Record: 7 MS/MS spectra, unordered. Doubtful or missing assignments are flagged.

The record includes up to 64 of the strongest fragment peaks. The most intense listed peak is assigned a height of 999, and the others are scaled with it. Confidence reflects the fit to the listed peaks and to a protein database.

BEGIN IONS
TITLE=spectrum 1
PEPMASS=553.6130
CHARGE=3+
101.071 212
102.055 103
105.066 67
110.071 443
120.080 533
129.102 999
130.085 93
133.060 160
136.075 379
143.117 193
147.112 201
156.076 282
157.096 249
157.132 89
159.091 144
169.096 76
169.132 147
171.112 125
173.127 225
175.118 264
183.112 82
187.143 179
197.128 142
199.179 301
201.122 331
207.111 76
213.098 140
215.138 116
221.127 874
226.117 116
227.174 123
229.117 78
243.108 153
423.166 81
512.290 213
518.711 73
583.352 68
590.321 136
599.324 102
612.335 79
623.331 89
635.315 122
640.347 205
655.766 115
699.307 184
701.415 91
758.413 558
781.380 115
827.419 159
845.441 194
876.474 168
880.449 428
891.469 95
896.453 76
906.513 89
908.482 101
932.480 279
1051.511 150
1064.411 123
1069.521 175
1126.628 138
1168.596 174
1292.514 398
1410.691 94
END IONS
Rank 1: TFNQVEIKPEM[Oxidation]IGH [weak]; TFNQVEIKP[Oxidation]EMIGH [very weak]
Localization is not certain.
Fragment annotation, assuming the first: imm Q = 101.071; imm E = 102.055; imm H = 110.071; imm F = 120.080; y1+ = 156.076; y2+ = 213.098; a2+ = 221.127; y6-CH4SO+ = 635.315; y6+ = 699.307; y7+ = 827.419; y9-H2O+ = 1051.511; y9+ = 1069.521; y10+ = 1168.596; y12+ = 1410.691

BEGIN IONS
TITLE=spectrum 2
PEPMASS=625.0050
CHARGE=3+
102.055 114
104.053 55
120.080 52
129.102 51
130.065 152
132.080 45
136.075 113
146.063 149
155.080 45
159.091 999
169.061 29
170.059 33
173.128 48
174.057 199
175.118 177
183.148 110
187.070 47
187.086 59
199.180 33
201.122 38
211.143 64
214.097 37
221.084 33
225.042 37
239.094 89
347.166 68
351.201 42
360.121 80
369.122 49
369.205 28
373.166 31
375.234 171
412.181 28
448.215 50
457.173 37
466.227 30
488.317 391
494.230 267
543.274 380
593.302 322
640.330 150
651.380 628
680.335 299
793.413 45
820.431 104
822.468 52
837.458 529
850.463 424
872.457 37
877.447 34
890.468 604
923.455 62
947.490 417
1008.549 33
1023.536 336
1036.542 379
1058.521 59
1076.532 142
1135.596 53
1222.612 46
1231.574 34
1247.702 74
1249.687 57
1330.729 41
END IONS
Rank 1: KEGDLPPLWWYIVTR [very strong]
Fragment annotation: imm E = 102.055; imm Y = 136.075; imm W = 159.091; int(EG-H2O) = 169.061; int(VT-CO) = 173.128; y1+ = 175.118; int(LP-CO) = 183.148; int(EG) = 187.070; int(VT) = 201.122; int(LP) = 211.143; int(WW) = 373.166; y3+ = 375.234; b4-H2O+ = 412.181; y4+ = 488.317; b5+ = 543.274; b6+ = 640.330; y5+ = 651.380; y6-NH3+ = 820.431; a8+ = 822.468; y6+ = 837.458; b8+ = 850.463; a9+ = 1008.549; y7+ = 1023.536; b9+ = 1036.542; b10+ = 1222.612; y10+ = 1330.729

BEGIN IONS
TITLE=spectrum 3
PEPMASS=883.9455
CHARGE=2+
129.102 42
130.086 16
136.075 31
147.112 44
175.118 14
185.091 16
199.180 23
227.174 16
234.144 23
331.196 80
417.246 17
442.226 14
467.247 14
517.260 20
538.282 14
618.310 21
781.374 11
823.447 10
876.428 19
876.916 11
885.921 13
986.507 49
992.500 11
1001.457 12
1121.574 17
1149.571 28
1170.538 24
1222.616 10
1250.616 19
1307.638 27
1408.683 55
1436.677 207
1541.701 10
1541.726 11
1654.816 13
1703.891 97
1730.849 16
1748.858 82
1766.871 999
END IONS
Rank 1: RVLYAYGYYTGEPSK [very strong]
Fragment annotation: y1-H2O+ = 129.102; y1-NH3+ = 130.086; imm Y = 136.075; y1+ = 147.112; y2+ = 234.144; y3+ = 331.196; y4-H2O+ = 442.226; y5+ = 517.260; y6+ = 618.310; y7+ = 781.374; b7+ = 823.447; b8+ = 986.507; y9+ = 1001.457; a9+ = 1121.574; b9+ = 1149.571; a10+ = 1222.616; b10+ = 1250.616; b11+ = 1307.638; a12+ = 1408.683; b12+ = 1436.677; precursor+ = 1766.871

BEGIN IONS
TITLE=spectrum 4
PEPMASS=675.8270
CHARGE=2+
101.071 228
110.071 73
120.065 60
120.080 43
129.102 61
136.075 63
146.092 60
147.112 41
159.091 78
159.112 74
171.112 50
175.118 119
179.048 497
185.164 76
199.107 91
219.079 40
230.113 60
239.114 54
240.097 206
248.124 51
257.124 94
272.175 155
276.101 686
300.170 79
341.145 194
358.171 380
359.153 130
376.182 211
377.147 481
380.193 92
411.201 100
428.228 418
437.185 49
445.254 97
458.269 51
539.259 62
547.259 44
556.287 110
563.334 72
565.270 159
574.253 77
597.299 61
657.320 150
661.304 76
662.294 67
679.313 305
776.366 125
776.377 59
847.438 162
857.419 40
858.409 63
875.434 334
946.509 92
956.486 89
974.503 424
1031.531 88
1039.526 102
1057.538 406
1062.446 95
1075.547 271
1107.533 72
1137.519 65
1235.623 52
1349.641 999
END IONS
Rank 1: ELHGQNPVVTPC[Carbamidomethyl] [very strong]
Fragment annotation: imm Q = 101.071; imm H = 110.071; int(TP-CO) = 171.112; y1+ = 179.048; int(TP) = 199.107; y2+ = 276.101; y3+ = 377.147; b3+ = 380.193; int(HGQN) = 437.185; b5-H2O+ = 547.259; b5+ = 565.270; b6-H2O+ = 661.304; b6+ = 679.313; b7+ = 776.366; a8+ = 847.438; b8-H2O+ = 857.419; b8-NH3+ = 858.409; b8+ = 875.434; a9+ = 946.509; b9-H2O+ = 956.486; b9+ = 974.503; b10-H2O+ = 1057.538; b10+ = 1075.547

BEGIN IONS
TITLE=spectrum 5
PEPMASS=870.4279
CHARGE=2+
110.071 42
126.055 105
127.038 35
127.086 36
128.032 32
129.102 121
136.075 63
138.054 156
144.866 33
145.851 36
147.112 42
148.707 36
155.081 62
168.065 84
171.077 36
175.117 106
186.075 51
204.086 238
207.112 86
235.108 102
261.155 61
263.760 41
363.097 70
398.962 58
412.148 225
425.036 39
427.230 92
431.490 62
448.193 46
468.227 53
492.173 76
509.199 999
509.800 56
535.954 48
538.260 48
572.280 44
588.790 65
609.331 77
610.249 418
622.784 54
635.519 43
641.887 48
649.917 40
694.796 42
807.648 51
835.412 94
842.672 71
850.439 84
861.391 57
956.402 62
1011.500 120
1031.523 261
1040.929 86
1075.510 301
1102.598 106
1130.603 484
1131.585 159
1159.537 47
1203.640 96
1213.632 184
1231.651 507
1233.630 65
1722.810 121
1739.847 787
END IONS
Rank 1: RELHGQNPVVTPC[Trioxidation]NK [strong]
Fragment annotation: imm H = 110.071; y1-H2O+ = 129.102; y1+ = 147.112; y2+ = 261.155; int(PC[Trioxidation]N) = 363.097; y3+ = 412.148; y4-NH3+ = 492.173; y4+ = 509.199; y5+ = 610.249; b7+ = 835.412; b9+ = 1031.523; b10+ = 1130.603; b11-H2O+ = 1213.632; b11+ = 1231.651; precursor+ = 1739.847

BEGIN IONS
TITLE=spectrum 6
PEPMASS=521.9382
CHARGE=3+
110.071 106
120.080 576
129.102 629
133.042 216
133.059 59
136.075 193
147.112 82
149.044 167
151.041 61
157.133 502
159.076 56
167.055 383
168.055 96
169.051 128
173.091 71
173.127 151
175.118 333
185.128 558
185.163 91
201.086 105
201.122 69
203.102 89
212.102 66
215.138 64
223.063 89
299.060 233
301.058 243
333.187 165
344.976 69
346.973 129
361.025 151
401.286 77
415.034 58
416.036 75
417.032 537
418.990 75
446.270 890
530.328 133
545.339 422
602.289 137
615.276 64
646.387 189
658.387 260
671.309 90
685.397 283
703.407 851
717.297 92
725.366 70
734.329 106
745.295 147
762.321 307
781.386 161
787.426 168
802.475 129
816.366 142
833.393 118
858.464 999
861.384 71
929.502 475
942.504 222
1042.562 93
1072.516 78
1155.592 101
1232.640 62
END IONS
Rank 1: FKDPNC[Carbamidomethyl]VGTVLASR [very strong]
Fragment annotation: imm F = 120.080; imm C(cam) = 133.042; y1+ = 175.118; y3+ = 333.187; y4+ = 446.270; y5+ = 545.339; b5+ = 602.289; y6+ = 646.387; y7-H2O+ = 685.397; y7+ = 703.407; a6+ = 734.329; b6-NH3+ = 745.295; b6+ = 762.321; y8+ = 802.475; a7+ = 833.393; b7+ = 861.384; y11-H2O+ = 1155.592

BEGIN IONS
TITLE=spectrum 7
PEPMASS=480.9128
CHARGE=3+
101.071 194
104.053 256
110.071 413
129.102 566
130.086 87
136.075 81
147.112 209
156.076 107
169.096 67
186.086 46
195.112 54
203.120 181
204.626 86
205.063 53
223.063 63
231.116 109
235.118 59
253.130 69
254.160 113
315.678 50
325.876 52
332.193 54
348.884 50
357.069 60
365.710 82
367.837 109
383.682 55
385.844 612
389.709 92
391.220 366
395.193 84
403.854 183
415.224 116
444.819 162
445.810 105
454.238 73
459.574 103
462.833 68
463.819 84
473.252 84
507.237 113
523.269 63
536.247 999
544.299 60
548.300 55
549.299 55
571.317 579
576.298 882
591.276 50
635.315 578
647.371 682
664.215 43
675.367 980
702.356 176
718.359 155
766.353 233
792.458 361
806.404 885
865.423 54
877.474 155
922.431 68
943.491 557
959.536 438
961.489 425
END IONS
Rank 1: PRHQGVMVGM[Oxidation]GQK [very strong]
Fragment annotation: imm Q = 101.071; imm M = 104.053; imm H = 110.071; y1-H2O+ = 129.102; y1-NH3+ = 130.086; y1+ = 147.112; int(QG) = 186.086; int(VM-CO) = 203.120; int(GM[Oxidation]) = 205.063; int(VM) = 231.116; b2+ = 254.160; y3+ = 332.193; y7++ = 383.682; b3+ = 391.220; b7-NH3++ = 395.193; precursor-CH4SO+++ = 459.574; y5+ = 536.247; a5+ = 548.300; y6-CH4SO+ = 571.317; b5+ = 576.298; y6+ = 635.315; a6+ = 647.371; b6+ = 675.367; y7-CH4SO+ = 702.356; y7+ = 766.353; b7+ = 806.404; y8+ = 865.423

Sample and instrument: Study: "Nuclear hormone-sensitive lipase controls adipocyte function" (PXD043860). The sample was sourced from Homo sapiens. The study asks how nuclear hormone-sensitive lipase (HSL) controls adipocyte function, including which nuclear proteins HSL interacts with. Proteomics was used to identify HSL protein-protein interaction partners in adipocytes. The peptides result from digestion with trypsin. The instrument used was Q Exactive. These are deconvoluted peaks, so an ion of higher charge, the precursor included, can appear at its 1+ m/z.